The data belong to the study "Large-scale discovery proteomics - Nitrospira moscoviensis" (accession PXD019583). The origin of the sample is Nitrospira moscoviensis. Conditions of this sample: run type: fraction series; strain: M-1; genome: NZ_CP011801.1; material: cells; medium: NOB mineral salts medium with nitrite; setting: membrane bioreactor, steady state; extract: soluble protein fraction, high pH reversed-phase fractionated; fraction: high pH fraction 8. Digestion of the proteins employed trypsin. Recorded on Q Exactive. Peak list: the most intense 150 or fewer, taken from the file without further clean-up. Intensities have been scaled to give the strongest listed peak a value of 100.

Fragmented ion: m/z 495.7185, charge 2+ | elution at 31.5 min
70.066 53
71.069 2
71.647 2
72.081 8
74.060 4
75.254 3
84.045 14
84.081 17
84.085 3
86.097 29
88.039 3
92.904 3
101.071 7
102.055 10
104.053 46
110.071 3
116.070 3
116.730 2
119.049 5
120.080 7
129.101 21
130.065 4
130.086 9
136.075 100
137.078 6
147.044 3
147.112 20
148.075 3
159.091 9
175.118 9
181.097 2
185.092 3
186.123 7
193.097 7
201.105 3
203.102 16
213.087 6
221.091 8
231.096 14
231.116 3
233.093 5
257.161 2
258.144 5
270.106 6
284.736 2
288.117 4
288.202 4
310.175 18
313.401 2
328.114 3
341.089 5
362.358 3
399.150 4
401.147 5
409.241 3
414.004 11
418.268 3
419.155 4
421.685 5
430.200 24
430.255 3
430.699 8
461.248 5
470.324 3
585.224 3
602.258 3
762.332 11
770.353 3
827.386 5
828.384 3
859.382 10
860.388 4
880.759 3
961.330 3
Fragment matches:
147.112,y1
461.248,y3
762.332,y6
859.382,y7
430.200,y7 2+
401.147,b4
129.101,y1-H2O
130.086,y1-NH3
257.161,y2-H2O
258.144,y2-NH3
421.685,y7-NH3 2+
201.105,a2
270.106,internal PGD
399.150,internal PGDE
585.224,internal PGDEW
70.066,immonium P
84.045,immonium E-H2O
84.081,immonium K-NH3
88.039,immonium D
101.071,immonium Q
102.055,immonium E
104.053,immonium M
159.091,immonium W
71.069,immonium P isotope
430.699,y7 2+ isotope
860.388,y7 isotope
Top hit: MPGDEWQK
Est. probability: 0.99
Mods: none; Chemical formula: C43H63N11O14S; Monoisotopic mass: 989.4277 Da; Precursor error: -5.3 ppm; Explained intensity: 46%; Backbone bonds with an ion: 5 of 7; Organism: Nitrospira moscoviensis; Observed mass: 989.422 Da